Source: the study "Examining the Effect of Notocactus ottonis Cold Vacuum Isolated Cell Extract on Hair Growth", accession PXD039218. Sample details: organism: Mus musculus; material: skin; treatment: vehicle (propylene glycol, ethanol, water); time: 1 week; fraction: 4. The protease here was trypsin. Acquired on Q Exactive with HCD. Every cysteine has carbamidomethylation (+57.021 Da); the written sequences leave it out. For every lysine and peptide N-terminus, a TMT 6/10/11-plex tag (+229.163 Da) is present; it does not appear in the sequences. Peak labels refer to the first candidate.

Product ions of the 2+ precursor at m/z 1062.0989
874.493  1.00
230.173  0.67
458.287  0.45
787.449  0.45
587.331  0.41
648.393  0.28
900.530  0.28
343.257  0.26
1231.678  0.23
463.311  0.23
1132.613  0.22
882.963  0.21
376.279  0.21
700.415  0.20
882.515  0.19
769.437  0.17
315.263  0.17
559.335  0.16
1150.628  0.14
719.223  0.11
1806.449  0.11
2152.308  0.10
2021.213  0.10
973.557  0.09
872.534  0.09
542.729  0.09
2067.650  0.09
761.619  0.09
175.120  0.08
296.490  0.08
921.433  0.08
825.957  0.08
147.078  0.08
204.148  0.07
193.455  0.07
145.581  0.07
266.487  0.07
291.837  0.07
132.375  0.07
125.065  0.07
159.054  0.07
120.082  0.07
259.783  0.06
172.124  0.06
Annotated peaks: 376.28 y1, 463.31 y2, 648.39 y4, 874.49 y6, 973.56 y7, 343.26 b1, 458.29 b2, 587.33 b3, 700.42 b4, 787.45 b5, 900.53 b6, 1150.63 b8, 769.44 b5-H2O, 882.52 b6-H2O, 1132.61 b8-H2O, 1231.68 b9-H2O, 315.26 a1, 559.34 a3, 872.53 a6, 230.17 cleaved tag
Ranked matches:
- IDELSLYSVPEGQSK (confidence 0.99)
PTMs: only the fixed ones; Molecular formula: C89[13C]8H157N19[15N]2O31; Matched intensity: 74%; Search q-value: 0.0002; Precursor neutral mass: 2122.183 Da; Order not fixed by the main ion series: Y7-S8, P10-E11, G12-Q13